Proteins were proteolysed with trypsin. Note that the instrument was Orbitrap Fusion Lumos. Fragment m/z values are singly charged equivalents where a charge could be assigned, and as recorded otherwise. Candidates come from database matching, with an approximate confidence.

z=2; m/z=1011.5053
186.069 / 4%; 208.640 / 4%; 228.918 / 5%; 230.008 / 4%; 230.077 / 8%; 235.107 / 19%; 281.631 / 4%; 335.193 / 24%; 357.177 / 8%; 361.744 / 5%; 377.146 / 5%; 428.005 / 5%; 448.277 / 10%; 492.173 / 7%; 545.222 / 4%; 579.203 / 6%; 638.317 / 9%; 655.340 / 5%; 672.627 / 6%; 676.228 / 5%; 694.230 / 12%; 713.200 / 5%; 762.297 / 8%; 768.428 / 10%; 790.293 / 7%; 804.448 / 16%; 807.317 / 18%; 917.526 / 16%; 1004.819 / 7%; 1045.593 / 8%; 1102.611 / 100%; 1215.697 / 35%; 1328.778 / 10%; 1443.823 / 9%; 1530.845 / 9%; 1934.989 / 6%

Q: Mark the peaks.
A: y3 = 335.193 | y4 = 448.277 | y7 = 804.448 | y8 = 917.526 | y9 = 1045.593 | y10 = 1102.611 | y11 = 1215.697 | y12 = 1328.778 | y14 = 1530.845 | b3 = 377.146 | b4 = 492.173 | b5 = 579.203 | b6 = 694.230 | b7 = 807.317 | b6-H2O = 676.228 | b7-NH3 = 790.293 | a2 = 235.107 | internal ND = 230.077 | internal INE = 357.177

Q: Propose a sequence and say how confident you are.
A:
- DFNDSDLIGQINELISTK, secure

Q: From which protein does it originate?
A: Kinetochore protein SLK19 (SLK19, Q08581), residues 501 to 518.

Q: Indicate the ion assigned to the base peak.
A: Peak m/z 1102.611 -> y10: the last 10 residues (GQINELISTK), charge 1+.